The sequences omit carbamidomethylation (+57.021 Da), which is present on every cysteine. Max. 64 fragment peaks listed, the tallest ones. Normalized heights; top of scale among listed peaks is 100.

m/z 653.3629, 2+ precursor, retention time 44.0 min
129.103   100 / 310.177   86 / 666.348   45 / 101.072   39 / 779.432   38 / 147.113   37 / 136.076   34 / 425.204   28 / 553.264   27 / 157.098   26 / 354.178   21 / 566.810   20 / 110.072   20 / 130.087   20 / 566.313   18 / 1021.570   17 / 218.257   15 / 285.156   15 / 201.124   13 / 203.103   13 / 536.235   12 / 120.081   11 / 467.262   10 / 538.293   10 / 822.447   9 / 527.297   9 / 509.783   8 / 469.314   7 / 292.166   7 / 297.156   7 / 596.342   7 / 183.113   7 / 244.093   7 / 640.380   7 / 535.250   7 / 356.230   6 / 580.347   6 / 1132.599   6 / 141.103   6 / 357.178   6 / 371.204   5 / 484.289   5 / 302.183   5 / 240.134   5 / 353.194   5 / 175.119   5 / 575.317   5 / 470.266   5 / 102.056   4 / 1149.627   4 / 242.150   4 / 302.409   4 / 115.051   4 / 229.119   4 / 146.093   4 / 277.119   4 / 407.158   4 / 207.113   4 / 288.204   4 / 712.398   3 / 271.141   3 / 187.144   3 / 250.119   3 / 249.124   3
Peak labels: 101.072 -> Imm-Q, 129.103 -> a_2, 130.087 -> y_1-NH3, 136.076 -> Imm-Y, 147.113 -> y_1, 157.098 -> b_2, 242.150 -> int LQ, 244.093 -> int QD, 285.156 -> b_3, 292.166 -> y_2-H2O, 310.177 -> y_2, 356.230 -> int K(gg)I, 357.178 -> int LQD, 371.204 -> int QK(gg), 407.158 -> int QDY, 425.204 -> y_3, 469.314 -> int K(gg)IL, 470.266 -> int ILQD, 484.289 -> int QK(gg)I, 527.297 -> b_4, 535.250 -> y_4-H2O, 536.235 -> y_4-NH3, 553.264 -> y_4, 566.313 -> y_8-H2O++, 566.810 -> y_8-NH3++, 575.317 -> y_8++, 640.380 -> b_5, 666.348 -> y_5, 779.432 -> y_6, 1021.570 -> y_7, 1132.599 -> y_8-NH3, 1149.627 -> y_8
Peptide matches:
- GVQK(gg)ILQDYK, probability 99%
Formula: C58H96N16O18 | Mass error: +1.8 ppm | Explained intensity: 74% | Cleavages seen: 8 of 9 | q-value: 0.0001 | Protein: ATP synthase F(1) complex subunit beta, mitochondrial (ATP5F1B, P06576) | Location: 423-432 | Taxon: Homo sapiens | Observed mass: 1304.711 Da

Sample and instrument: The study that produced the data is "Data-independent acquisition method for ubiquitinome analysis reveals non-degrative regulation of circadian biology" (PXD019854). Sample organism: Homo sapiens. Experimental condition: strain: U2OS; material: cells; treatment: MG132 (proteasome inhibitor); dose: 10 µM; time: 4 h; medium: DMEM with 10% fetal bovine serum; extract: diGly (K-ε-GG) antibody enrichment; fraction: pool P2. Peptides were generated by digestion with trypsin. Instrument = Q Exactive; fragmentation = HCD.